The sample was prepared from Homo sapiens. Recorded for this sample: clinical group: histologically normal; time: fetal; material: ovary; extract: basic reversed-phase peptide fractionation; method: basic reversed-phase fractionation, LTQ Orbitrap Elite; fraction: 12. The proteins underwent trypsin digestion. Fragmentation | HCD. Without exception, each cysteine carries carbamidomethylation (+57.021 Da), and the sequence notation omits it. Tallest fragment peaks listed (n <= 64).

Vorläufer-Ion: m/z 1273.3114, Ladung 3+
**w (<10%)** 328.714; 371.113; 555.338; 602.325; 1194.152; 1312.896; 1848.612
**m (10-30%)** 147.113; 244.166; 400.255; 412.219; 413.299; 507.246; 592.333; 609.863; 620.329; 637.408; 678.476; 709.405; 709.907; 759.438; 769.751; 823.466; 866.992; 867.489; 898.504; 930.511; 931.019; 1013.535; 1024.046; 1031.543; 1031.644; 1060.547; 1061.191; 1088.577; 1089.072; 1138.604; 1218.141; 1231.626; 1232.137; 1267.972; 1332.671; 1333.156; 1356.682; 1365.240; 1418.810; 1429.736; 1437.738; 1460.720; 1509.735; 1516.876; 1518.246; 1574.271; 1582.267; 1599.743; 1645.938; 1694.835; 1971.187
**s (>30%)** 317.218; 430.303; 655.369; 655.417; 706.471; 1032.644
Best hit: KRKPPVPLDWAEVQ(deam)SQGEETNASDQQNEPQLGLK
Confidence: fairly high, 90%
Matched intensity: 51%
Bonds covered: 17 of 33
Taxon: Homo sapiens
Order taken from the database: K1-K3, P4-V6, P7-D9, W10-E12, G17-E18, T20-A22, S23-D24, N27-E28, P29-Q30, G32-L33
Interpreted peaks: 147.113 (y1); 317.218 (y3); 413.299 (b3); 430.303 (y4); 655.417 (y6); 706.471 (b6); 709.405 (b12 2+); 823.466 (b14 2+); 866.992 (b15 2+); 867.489 (b15 2+ iso1); 898.504 (y8); 931.019 (b16 2+); 1024.046 (b18 2+); 1031.644 (b9); 1088.577 (b19 2+); 1089.072 (b19 2+ iso1); 1231.626 (b22 2+); 1232.137 (b22 2+ iso1); 1332.671 (b24 2+); 1356.682 (y12); 1460.720 (b26 2+); 1516.876 (b13); 1582.267 (b28 2+); 1645.938 (b14); 1694.835 (b30 2+)